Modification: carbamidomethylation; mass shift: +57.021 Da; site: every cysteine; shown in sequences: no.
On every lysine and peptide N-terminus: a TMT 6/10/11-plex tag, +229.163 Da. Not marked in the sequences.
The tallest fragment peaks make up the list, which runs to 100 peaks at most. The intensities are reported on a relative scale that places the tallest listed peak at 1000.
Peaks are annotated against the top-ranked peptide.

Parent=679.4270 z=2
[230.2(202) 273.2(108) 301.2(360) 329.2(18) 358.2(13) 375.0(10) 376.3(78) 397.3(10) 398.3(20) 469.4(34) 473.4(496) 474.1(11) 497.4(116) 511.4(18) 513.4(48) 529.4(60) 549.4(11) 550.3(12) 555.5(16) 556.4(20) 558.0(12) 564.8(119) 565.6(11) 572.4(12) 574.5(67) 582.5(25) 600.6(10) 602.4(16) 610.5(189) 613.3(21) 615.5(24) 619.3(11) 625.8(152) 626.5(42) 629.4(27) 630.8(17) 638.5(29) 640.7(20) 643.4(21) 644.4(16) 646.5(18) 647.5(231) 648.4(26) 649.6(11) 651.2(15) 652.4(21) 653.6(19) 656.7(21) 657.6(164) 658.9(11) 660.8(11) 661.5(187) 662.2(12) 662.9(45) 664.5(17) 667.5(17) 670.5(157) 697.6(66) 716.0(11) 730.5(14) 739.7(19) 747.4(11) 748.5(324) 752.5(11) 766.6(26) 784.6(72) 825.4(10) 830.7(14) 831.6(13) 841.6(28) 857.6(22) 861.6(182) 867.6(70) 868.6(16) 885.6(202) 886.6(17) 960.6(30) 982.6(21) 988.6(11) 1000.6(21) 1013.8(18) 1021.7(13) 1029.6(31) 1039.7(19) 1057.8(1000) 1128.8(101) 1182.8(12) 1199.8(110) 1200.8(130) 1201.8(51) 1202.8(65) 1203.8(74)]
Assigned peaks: [(376.3, "y1+ +K"), (473.4, "y2+ +P"), (574.5, "y3+ +T"), (661.5, "y4+ +S"), (748.5, "y5+ +S"), (861.6, "y6+ +I"), (960.6, "y7+ +V"), (1057.8, "y8+ +P"), (529.4, "y8++"), (301.2, "b1+ +A"), (398.3, "b2+ +P"), (497.4, "b3+ +V"), (610.5, "b4+ +I"), (697.6, "b5+ +S"), (784.6, "b6+ +S"), (885.6, "b7+ +T"), (982.6, "b8+ +P"), (556.4, "y3-H2O+"), (766.6, "b6-H2O+"), (867.6, "b7-H2O+"), (273.2, "a1+"), (469.4, "a3+"), (582.5, "a4+"), (857.6, "a7+"), (670.5, "precursor-H2O++"), (868.6, "b7-H2O+ M+1"), (886.6, "b7+ M+1")]
Top candidate: APVISSTPK 99%
Elemental formula: C56[13C]8H110N12[15N]2O17
Calculated monoisotopic mass: 1356.8382 Da
Share of listed intensity explained: 63%
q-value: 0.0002
Organism: Homo sapiens
Order not shown by the fragments: none

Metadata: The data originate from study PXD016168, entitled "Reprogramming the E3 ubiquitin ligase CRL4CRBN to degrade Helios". Organism of origin: Homo sapiens. Conditions of this sample: run type: fraction series; strain: Jurkat; material: cells; health: T-cell acute lymphoblastic leukemia cell line; time: 4 hours; tmt channels: vehicle (DMSO) x3, ALV1 1 µM, ALV2 1 µM; fraction: 20. The peptides come from proteins digested with trypsin. The measurements used Orbitrap Fusion Lumos as the mass spectrometer and CID for fragmentation. Fragment m/z values are accurate only to about 0.5.